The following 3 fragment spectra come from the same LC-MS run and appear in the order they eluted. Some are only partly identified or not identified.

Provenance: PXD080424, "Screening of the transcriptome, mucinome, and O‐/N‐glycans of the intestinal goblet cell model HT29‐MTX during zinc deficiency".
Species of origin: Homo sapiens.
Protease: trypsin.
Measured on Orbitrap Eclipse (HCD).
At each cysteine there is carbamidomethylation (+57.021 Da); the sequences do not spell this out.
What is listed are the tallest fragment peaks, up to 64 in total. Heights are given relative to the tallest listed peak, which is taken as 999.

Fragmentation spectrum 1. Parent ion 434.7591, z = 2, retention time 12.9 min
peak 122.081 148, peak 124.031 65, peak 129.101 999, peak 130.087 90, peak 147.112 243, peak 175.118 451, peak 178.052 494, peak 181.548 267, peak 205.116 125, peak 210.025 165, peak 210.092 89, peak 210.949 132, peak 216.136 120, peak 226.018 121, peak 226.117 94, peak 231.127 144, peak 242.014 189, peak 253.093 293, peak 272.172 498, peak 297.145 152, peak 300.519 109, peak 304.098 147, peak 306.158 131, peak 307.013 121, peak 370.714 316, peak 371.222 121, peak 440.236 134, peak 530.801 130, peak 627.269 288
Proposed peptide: no confident match

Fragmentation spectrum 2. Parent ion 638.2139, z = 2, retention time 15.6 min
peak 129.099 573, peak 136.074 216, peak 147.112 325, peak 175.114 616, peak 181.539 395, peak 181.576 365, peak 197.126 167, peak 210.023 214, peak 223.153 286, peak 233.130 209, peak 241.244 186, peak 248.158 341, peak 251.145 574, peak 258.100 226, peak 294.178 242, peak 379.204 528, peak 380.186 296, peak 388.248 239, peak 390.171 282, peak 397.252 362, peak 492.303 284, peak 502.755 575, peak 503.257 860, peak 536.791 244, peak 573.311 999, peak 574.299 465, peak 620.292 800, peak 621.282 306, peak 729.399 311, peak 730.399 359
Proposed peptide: no peptide assigned

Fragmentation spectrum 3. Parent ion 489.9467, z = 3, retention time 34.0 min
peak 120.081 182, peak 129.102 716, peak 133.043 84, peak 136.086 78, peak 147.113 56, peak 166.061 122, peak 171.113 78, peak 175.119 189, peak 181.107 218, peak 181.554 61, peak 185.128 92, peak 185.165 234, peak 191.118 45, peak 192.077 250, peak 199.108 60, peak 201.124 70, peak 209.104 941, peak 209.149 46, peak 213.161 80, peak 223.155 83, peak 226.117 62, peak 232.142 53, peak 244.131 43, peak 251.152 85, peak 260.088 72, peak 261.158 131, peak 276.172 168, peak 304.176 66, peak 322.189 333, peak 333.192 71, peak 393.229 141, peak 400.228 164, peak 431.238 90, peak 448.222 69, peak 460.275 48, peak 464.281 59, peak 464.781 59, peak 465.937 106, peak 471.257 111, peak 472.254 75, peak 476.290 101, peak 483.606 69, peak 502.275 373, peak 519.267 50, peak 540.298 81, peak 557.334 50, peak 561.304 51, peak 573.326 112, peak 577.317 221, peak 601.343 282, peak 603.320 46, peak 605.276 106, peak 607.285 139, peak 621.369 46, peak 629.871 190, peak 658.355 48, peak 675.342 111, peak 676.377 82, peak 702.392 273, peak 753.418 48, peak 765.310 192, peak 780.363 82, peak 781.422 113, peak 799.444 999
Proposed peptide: unidentified